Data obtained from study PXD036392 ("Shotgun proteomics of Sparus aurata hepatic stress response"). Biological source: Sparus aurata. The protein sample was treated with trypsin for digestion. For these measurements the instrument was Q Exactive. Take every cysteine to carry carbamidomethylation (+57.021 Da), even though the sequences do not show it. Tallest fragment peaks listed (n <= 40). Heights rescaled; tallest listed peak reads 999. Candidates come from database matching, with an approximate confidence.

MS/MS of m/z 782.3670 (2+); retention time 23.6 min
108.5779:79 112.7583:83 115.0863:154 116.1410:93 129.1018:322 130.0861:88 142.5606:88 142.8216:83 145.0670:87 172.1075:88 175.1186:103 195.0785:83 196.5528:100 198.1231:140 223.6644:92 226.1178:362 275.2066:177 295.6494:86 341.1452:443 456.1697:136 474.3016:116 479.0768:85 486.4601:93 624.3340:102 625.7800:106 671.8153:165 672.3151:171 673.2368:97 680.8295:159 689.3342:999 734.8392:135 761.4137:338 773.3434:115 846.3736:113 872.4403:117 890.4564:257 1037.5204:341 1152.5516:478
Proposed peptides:
  ADPQDFEGTEAQKK: high, 99%
Modified residues: none
Calculated mass: 1562.7213 Da
Share of listed intensity explained: 63%
Cleavages seen: 7 of 13
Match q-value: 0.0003
Fragment matches:
* 275.2066 = y2
* 474.3016 = y4
* 761.4137 = y7
* 890.4564 = y8
* 1037.5204 = y9
* 1152.5516 = y10
* 689.3342 = y12(2+)
* 129.1018 = y1-18
* 130.0861 = y1-17
* 872.4403 = y8-18
* 198.1231 = internal-PQ-28
* 226.1178 = internal-PQ
* 341.1452 = internal-DPQ
* 456.1697 = internal-DPQD